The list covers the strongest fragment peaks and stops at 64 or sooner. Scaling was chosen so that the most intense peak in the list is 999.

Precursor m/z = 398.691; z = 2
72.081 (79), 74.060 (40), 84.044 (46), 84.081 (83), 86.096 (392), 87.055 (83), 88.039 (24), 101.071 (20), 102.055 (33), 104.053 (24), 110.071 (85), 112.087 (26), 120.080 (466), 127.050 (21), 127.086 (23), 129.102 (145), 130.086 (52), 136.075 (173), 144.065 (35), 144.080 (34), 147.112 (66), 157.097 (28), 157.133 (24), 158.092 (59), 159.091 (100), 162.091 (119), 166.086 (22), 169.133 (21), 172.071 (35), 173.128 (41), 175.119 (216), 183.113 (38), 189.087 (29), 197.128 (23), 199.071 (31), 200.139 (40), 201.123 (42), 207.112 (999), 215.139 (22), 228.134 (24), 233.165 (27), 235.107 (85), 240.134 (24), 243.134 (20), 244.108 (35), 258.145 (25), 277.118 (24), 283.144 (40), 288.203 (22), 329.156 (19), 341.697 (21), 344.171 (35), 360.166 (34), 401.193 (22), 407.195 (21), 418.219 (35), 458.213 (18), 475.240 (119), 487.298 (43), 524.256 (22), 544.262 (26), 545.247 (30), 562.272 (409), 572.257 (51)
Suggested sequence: SFSGGWR
Certainty: high
Next best: none
PTMs: none; Calculated monoisotopic mass: 795.3664 Da; Bonds covered: 4 of 6; Residues the ladder does not order: S1-F2, G5-W6
Explained peaks: y(1) at 175.12; y(3) at 418.22; y(4) at 475.24; y(5) at 562.27; b(2) at 235.11; y(1)-NH3 at 158.09; y(2)-NH3 at 344.17; y(3)-NH3 at 401.19; y(4)-NH3 at 458.21; y(5)-H2O at 544.26; y(5)-NH3 at 545.25; a(2) at 207.11; internal GW at 244.11; immonium R-NH3 at 112.09; immonium F at 120.08; immonium W at 159.09

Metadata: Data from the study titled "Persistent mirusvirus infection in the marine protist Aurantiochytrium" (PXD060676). Experimental condition: organism: Aurantiochytrium limacinum; strain: ATCC MYA-1381. Digested with trypsin. Mass spectrometer: Orbitrap Fusion Lumos. Fragmentation method: HCD.